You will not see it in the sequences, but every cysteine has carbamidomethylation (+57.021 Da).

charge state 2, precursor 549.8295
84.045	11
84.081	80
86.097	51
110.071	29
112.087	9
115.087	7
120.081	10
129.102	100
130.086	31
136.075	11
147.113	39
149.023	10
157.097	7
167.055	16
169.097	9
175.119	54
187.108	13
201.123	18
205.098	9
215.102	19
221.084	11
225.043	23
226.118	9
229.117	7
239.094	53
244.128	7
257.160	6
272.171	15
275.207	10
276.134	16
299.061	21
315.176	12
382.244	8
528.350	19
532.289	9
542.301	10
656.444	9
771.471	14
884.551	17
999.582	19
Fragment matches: y1 147.113, y2 275.207, y5 528.350, y6 656.444, y7 771.471, y8 884.551, y9 999.582, b2 215.102, y1-H2O 129.102, y1-NH3 130.086, a2 187.108, internal KGPV 382.244, imm K-NH3 84.081, imm L/I 86.097
Candidates:
- VDLDKGPVKK (confidence 99%)
Elemental formula: C49H87N13O15
Calculated mass: 1097.6445 Da
Mass error: -0.0 ppm
Matched intensity: 52%
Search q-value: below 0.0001
Organism: Schistosoma mansoni
Neutral mass: 1097.644 Da
Order not fixed by the main ion series: G6-V8

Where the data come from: The sample comes from Schistosoma mansoni. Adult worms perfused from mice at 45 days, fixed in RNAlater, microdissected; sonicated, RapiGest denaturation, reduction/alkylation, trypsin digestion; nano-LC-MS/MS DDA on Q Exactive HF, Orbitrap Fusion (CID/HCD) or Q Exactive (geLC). enzyme=trypsin.